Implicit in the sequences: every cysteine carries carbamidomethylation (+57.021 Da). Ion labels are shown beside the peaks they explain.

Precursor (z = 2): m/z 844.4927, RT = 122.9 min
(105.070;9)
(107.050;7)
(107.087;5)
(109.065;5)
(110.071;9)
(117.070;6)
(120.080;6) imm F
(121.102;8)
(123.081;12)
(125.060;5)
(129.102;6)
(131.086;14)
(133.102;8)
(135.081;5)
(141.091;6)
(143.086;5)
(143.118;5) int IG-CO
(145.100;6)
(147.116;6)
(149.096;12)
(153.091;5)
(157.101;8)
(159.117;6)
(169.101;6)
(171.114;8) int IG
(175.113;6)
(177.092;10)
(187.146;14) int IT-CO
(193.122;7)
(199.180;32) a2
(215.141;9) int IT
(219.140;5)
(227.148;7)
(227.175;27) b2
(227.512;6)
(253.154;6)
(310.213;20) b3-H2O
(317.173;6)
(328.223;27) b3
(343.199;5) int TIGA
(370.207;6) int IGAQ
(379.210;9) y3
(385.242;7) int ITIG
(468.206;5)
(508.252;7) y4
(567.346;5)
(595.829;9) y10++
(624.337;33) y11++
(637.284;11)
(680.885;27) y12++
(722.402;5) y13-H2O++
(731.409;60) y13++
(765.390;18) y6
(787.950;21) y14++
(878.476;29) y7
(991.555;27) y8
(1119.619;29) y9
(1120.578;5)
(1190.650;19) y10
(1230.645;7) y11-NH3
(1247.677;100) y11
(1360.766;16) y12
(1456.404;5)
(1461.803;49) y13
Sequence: IITIGAQLLKEEGFR, probability 99%
Molecular formula: C77H130N20O22; Theoretical neutral mass: 1686.9669 Da; Intensity explained: 72%; Taxon: Saccharomyces cerevisiae

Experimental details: The origin of the sample is Saccharomyces cerevisiae. Sample details: material: mitochondria. Digestion protease: trypsin. Recorded on Orbitrap Exploris 480.